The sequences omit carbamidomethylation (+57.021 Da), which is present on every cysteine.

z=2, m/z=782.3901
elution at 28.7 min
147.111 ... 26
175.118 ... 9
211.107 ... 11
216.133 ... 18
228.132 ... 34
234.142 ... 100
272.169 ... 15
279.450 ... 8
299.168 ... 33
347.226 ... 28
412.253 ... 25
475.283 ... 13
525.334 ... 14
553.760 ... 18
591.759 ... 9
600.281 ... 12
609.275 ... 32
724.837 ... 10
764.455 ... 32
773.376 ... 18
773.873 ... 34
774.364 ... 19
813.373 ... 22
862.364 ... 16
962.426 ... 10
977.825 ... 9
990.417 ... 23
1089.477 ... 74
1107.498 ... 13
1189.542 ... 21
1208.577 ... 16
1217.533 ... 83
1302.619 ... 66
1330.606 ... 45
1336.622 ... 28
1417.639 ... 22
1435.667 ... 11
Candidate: VQQGERDFEQISK, probability 0.99
Modified residues: none
Calculated monoisotopic mass: 1562.7689 Da
Explained intensity: 54%
Bond coverage: 7 of 12
Protein match: Sorting nexin-2 (SNX2, O60749)
Position in protein: 457-469
Species: Homo sapiens
Measured neutral mass: 1562.766 Da
Fragment annotation:
m/z 147.111: y1
m/z 211.107: b2-NH3
m/z 216.133: y2-H2O
m/z 228.132: b2
m/z 234.142: y2
m/z 347.226: y3
m/z 475.283: y4
m/z 609.275: b10++
m/z 773.376: precursor-H2O++
m/z 773.873: precursor-NH3++
m/z 813.373: b7
m/z 1089.477: b9
m/z 1189.542: a10
m/z 1208.577: y10
m/z 1217.533: b10

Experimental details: The sample originates from Homo sapiens. The sample: material: retinal pigment epithelium, organelle-enriched fraction; clinical group: no AMD (Minnesota Grading System stage 1). The peptides come from proteins digested with trypsin. Source instrument: Orbitrap Fusion Lumos.